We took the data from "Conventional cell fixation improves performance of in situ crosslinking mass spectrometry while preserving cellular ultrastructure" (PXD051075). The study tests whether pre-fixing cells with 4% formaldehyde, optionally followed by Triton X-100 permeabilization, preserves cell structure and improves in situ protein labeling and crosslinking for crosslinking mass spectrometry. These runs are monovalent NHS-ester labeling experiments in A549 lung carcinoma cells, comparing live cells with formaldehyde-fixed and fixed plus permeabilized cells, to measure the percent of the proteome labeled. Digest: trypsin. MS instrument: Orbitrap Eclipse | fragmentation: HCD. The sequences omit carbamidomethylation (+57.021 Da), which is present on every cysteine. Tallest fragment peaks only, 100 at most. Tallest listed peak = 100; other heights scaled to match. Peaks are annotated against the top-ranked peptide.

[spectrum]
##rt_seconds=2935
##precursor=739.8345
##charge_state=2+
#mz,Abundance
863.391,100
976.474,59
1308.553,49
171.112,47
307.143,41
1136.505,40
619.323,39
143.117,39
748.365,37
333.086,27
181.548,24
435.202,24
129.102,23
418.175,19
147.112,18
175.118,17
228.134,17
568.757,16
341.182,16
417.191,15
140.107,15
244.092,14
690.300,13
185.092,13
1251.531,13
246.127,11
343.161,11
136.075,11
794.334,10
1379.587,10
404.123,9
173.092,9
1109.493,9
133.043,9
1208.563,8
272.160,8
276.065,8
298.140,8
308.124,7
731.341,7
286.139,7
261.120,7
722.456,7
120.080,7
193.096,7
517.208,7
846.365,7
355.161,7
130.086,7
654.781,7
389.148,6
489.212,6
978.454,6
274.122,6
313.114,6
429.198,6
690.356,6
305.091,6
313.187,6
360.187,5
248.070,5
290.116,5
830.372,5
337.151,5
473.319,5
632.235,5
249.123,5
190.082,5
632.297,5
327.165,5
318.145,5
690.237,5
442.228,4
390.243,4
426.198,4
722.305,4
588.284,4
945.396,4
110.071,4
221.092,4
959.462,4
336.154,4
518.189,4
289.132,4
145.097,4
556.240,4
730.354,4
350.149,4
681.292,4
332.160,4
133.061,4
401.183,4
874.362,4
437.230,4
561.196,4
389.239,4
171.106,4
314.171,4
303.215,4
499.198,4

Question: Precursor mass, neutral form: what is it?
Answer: The neutral mass is 1477.654 Da, from (m/z − 1.00728) × 2.

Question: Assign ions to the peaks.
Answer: y1-H2O = 129.102; y1-NH3 = 130.086; immonium C(cam) = 133.043; a2 = 143.117; y1 = 147.112; b2 = 171.112; b3 = 228.134; internal-AGD = 244.092; internal-CL-CO = 246.127; internal-DC-CO = 248.070; internal-CL = 274.122; internal-DC = 276.065; y2-H2O = 289.132; y2-NH3 = 290.116; y2 = 307.143; internal-K[+56.0262]Q = 313.187; internal-EK[+56.0262] = 314.171; internal-GDC = 333.086; b4 = 343.161; internal-DCL = 389.148; internal-AGDC = 404.123; y3-H2O = 417.191; y3-NH3 = 418.175; internal-DEK[+56.0262] = 429.198; y3 = 435.202; internal-EK[+56.0262]Q = 442.228; internal-CLDE = 518.189; y8++ = 568.757; y4 = 619.323; y10++ = 654.781; y11-H2O++ = 681.292; y11++ = 690.300; y5-H2O = 730.354; y5-NH3 = 731.341; y5 = 748.365; y6-NH3 = 846.365; y6 = 863.391; y7 = 976.474; y8 = 1136.505; y9 = 1251.531; y10 = 1308.553; y11 = 1379.587

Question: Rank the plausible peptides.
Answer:
  VAGDCLDEK[+56.0262]QCK: 90%

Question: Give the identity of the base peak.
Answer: The peak at m/z 863.391 is assigned to y6, which represents the last 6 residues (DEKQCK), charge 1+.

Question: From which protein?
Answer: Leucine-rich repeat-containing protein 59 (LRRC59, Q96AG4, Homo sapiens), residues 127 to 138.

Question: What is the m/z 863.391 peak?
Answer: Identity of m/z 863.391: y6 - the last 6 residues (DEKQCK), charge 1+.